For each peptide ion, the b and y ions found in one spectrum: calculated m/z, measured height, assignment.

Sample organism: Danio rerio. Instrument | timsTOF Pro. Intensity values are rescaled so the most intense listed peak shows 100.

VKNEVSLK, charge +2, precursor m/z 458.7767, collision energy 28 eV
260.20[15%] y2
342.21[19%] b3
347.23[28%] y3
446.30[26%] y4
471.26[30%] b4
570.32[13%] b5
575.34[24%] y5
657.36[8%] b6
689.38[100%] y6
817.48[23%] y7

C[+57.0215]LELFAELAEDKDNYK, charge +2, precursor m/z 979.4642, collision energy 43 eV
310.18[100%] y2
403.16[38%] b3
424.22[26%] y3
516.25[40%] b4
539.25[48%] y4
663.32[50%] b5
667.34[64%] y5
734.35[96%] b6
782.37[24%] y6
863.40[100%] b7
911.41[22%] y7
976.48[48%] b8
982.45[44%] y8
1047.52[48%] b9
1095.53[36%] y9
1224.57[46%] y10
1295.61[32%] y11
1442.68[92%] y12
1534.71[24%] b13
1684.81[18%] y14

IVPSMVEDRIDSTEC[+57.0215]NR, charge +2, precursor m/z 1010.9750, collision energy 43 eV
289.16[60%] y2
449.19[63%] y3
578.24[80%] y4
627.35[69%] b6
679.28[100%] y5
766.31[97%] y6
1150.53[29%] y9

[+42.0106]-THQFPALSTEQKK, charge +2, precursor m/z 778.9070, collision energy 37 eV
275.21[18%] y2
281.12[26%] b2
403.27[6%] y3
409.18[100%] b3
532.31[16%] y4
556.25[100%] b4
633.36[23%] y5
653.30[11%] b5
720.39[41%] y6
724.34[16%] b6
833.47[19%] y7
837.43[17%] b7
904.51[8%] y8
924.46[12%] b8
1001.56[56%] y9
1025.51[4%] b9
1148.63[15%] y10
1154.55[10%] b10
1276.69[5%] y11
1282.61[24%] b11

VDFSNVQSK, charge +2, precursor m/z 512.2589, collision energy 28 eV
215.10[72%] b2
362.17[98%] b3
362.20[52%] y3
461.27[69%] y4
563.25[74%] b5
575.31[71%] y5
662.31[43%] b6
662.35[67%] y6
809.42[100%] y7
877.41[20%] b8
924.44[51%] y8

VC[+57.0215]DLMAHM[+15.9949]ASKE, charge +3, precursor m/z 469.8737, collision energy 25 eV
276.16[62%] y2
359.66[60%] y6++
363.19[30%] y3
375.13[23%] b3
395.18[49%] y7++
434.22[23%] y4
460.70[73%] y8++
517.24[60%] y9++
574.76[100%] y10++
581.26[45%] y5
654.77[45%] y11++
718.32[68%] y6
789.36[43%] y7
920.40[27%] y8
1033.48[11%] y9

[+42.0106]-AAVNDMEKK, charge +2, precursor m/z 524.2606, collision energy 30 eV
185.09[27%] b2
275.21[29%] y2
284.16[38%] b3
398.20[11%] b4
404.25[35%] y3
513.23[18%] b5
535.29[25%] y4
650.32[52%] y5
764.36[100%] y6
863.43[24%] y7
934.47[12%] y8

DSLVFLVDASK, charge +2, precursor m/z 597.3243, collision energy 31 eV
305.18[85%] y3
415.22[64%] b4
420.21[47%] y4
519.28[51%] y5
632.36[38%] y6
774.44[22%] b7
779.43[100%] y7
878.50[51%] y8
991.58[24%] y9

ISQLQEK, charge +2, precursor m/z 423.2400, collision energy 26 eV
276.16[35%] y2
329.18[52%] b3
404.21[79%] y3
442.27[33%] b4
517.30[44%] y4
645.36[39%] y5
699.37[33%] b6
732.39[100%] y6

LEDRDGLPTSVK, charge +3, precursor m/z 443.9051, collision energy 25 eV
246.18[42%] y2
333.21[75%] y3
358.16[33%] b3
434.26[27%] y4
486.78[48%] y9++
514.26[31%] b4
531.31[70%] y5
544.29[100%] y10++
608.81[70%] y11++
629.29[79%] b5
686.31[76%] b6
799.39[33%] b7

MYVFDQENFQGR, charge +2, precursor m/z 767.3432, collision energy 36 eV
232.14[19%] y2
295.11[48%] b2
360.20[26%] y3
394.18[65%] b3
507.27[11%] y4
541.25[94%] b4
621.31[80%] y5
656.27[35%] b5
750.35[85%] y6
784.33[40%] b6
878.41[9%] y7
913.38[9%] b7
993.44[100%] y8
1027.42[28%] b8
1140.51[32%] y9
1239.58[50%] y10
1402.64[8%] y11